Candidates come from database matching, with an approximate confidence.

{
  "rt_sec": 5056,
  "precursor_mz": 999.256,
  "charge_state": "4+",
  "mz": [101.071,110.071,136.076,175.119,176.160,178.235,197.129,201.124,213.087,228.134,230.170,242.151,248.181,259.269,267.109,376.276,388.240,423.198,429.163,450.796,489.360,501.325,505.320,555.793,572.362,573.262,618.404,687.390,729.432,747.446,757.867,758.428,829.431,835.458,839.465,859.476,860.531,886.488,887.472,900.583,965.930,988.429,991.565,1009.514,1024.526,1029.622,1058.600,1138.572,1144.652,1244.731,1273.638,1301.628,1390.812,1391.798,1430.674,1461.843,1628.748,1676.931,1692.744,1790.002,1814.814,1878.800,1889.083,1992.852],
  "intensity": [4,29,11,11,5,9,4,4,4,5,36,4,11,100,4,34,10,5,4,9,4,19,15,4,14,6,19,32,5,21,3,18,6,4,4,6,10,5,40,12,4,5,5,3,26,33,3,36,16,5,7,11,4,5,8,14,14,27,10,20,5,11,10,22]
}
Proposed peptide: [+229.1629]-SAIAN[+0.9840]AEHNYEM[+15.9949]DAN[+0.9840]NLVISQAFVDEGPTLK[+229.1629]R (80%); or [+229.1629]-SAIAN[+0.9840]AEHNYEM[+15.9949]DANNLVISQAFVDEGPTLK[+229.1629]R as its M+1 isotope (10%)
Either deamidation, or the instrument picked a heavier isotope.
Taxon: Bacillus subtilis | Measured neutral mass: 3992.995 Da
Identified fragments (best match): 101.071 [immonium Q], 110.071 [immonium H], 136.076 [immonium Y], 175.119 [y1], 201.124 [int. IS], 228.134 [int. NL], 230.170 [tag ion], 267.109 [int. EH], 388.240 [b2], 450.796 [y6(2+)], 501.325 [b3], 572.362 [b4], 687.390 [b5], 758.428 [b6], 859.476 [a7], 886.488 [y14-H2O(2+)], 887.472 [b7], 900.583 [y6], 988.429 [b16-NH3(2+)], 1024.526 [b8], 1029.622 [y7], 1058.600 [y17(2+)], 1138.572 [b9], 1144.652 [y8], 1273.638 [a10], 1301.628 [b10], 1430.674 [b11], 1461.843 [y11], 1628.748 [b13-CH4SO], 1676.931 [y13], 1692.744 [b13], 1790.002 [y14], 1814.814 [b15-CH4SO], 1878.800 [b15], 1889.083 [y15], 1992.852 [b16]

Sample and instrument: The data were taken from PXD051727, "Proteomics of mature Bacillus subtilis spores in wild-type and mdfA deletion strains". The sample is from Bacillus subtilis PY79. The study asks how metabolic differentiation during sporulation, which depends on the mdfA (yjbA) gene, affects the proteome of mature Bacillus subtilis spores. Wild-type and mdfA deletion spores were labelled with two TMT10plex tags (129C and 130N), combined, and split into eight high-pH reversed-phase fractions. The sample: strain: PY79; material: mature spores; extract: high pH reversed-phase peptide fraction; fraction: 2. Enzymatic digestion was performed using trypsin. The instrument used was Orbitrap Fusion.